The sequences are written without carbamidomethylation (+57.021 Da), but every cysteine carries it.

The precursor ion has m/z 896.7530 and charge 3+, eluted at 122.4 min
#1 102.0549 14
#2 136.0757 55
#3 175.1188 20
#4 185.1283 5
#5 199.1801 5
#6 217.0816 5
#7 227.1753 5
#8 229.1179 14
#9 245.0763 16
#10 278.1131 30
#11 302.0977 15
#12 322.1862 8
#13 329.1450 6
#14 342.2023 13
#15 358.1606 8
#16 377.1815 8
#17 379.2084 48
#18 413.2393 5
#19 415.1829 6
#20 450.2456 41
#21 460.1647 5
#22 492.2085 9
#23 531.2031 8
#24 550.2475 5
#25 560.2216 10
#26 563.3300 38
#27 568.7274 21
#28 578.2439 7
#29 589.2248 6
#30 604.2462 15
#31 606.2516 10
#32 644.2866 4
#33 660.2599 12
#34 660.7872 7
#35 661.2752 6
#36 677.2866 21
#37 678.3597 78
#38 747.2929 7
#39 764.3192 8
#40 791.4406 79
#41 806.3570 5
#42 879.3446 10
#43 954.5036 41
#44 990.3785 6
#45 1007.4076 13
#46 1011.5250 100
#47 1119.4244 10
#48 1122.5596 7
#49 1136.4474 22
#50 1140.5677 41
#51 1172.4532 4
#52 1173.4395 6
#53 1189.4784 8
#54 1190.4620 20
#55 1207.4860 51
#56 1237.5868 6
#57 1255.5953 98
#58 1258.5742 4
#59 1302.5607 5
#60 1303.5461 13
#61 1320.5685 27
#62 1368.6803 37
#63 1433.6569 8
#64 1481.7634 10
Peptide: YNVDNASDQEALLDEGYLDIAGFR
How sure: 50%
Competing matches: YNVDNASDQEALLDEGYIDIAGFR - 50%
The I/L forms fit the peaks equally well.
Ion assignments, assuming the first: imm. E = 102.05, imm. Y = 136.08, y1 = 175.12, int AL = 185.13, int LL-CO = 199.18, int DE-CO = 217.08, int LL = 227.18, int LD = 229.12, int DE = 245.08, b2 = 278.11, int DEG = 302.10, y2 = 322.19, int NVD = 329.15, int LLD = 342.20, int LDE = 358.16, b3 = 377.18, y3 = 379.21, int ALLD = 413.24, int LDEG = 415.18, y4 = 450.25, int SDQE = 460.16, b4 = 492.21, y5 = 563.33, b5-NH3 = 589.22, b5 = 606.25, b6-NH3 = 660.26, b6 = 677.29, y6 = 678.36, b7-NH3 = 747.29, b7 = 764.32, y7 = 791.44, b8 = 879.34, y8 = 954.50, b9-NH3 = 990.38, b9 = 1007.41, y9 = 1011.53, b10-NH3 = 1119.42, y10-H2O = 1122.56, b10 = 1136.45, y10 = 1140.57, b11-H2O = 1189.48, b11-NH3 = 1190.46, b11 = 1207.49, y11-H2O = 1237.59, y11 = 1255.60, b12-H2O = 1302.56, b12-NH3 = 1303.55, b12 = 1320.57, y12 = 1368.68, b13 = 1433.66, y13 = 1481.76

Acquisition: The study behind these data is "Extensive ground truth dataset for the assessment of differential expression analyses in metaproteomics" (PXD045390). Enzymatic digestion was performed using trypsin. The instrument in this experiment was Orbitrap Exploris 480; ions were fragmented by HCD.